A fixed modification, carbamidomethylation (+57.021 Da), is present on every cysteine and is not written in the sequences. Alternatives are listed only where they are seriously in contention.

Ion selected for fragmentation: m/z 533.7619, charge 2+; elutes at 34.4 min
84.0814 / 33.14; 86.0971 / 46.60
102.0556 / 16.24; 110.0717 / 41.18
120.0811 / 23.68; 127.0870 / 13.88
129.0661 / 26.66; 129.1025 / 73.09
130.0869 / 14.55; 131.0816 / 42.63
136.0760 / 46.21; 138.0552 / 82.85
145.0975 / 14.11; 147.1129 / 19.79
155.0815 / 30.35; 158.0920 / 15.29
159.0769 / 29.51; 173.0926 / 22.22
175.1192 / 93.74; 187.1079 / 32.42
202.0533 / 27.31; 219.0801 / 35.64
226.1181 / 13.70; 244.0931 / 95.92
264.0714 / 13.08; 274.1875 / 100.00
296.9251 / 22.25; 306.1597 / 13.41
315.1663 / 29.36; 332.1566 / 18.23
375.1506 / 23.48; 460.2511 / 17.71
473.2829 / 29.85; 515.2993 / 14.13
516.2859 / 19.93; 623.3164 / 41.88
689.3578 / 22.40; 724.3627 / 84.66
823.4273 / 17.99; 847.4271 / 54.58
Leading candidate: AGDVTYADVR
Certainty: 0.99
PTMs: none
Theoretical neutral mass: 1065.5091 Da
Error: +0.1 ppm
Share of listed intensity explained: 38%
Cleavages seen: 7 of 9
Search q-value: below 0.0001
Protein match: Similar to arginine/serine-rich splicing factor 7 (Esi_0638_0002, D7G5E4)
Residues: 148-157
Species: Ectocarpus siliculosus
Neutral mass: 1065.509 Da
Annotated peaks: [(175.1192, "y(1)"), (274.1875, "y(2)"), (460.2511, "y(4)"), (623.3164, "y(5)"), (724.3627, "y(6)"), (823.4273, "y(7)"), (129.0661, "b(2)"), (244.0931, "b(3)"), (158.0920, "y(1)-17"), (136.0760, "Y immonium")]

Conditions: The sample material stems from Ectocarpus siliculosus. Recorded for this sample: strain: Ec32; material: histones from isolated nuclei; extract: acid-extracted histones, SDS-PAGE gel band, protease digest. Digest: trypsin. Fragmentation: HCD; instrument: Q Exactive HF-X.